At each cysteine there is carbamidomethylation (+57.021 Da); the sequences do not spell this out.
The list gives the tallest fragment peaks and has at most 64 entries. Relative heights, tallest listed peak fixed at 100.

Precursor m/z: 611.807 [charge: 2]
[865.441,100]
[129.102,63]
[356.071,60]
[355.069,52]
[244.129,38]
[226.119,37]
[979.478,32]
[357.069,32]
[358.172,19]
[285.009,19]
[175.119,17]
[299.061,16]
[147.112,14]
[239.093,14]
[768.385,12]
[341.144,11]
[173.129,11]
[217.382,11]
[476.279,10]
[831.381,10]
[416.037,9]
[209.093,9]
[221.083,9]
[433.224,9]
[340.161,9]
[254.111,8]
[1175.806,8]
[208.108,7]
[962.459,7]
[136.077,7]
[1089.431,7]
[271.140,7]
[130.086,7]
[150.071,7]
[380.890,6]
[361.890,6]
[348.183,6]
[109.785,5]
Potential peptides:
- DKNPYESTIR (very strong)
Cleavages seen: 5 of 9 | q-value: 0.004 | Protein: Rab-GAP TBC domain-containing protein (H312_00421, A0A059F587) | Location: 42-51 | Species: Anncaliia algerae | Precursor neutral mass: 1221.599 Da | Stretches of unproven order: D1-K2, Y5-E6, S7-I9
Assigned peaks: 136.08: imm. Y, 175.12: y1, 226.12: b2-H2O, 244.13: b2, 340.16: b3-H2O, 341.14: b3-NH3, 358.17: b3, 433.22: y7 2+, 476.28: y4, 768.39: y6, 865.44: y7, 962.46: y8-NH3, 979.48: y8

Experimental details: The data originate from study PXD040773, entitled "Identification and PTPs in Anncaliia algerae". The biological source of the sample is Anncaliia algerae. Sample conditions: material: purified polar tubes from germinated spores; extract: 2.5% SDS extract. enzyme=trypsin. Run on Q Exactive HF, fragmented with HCD.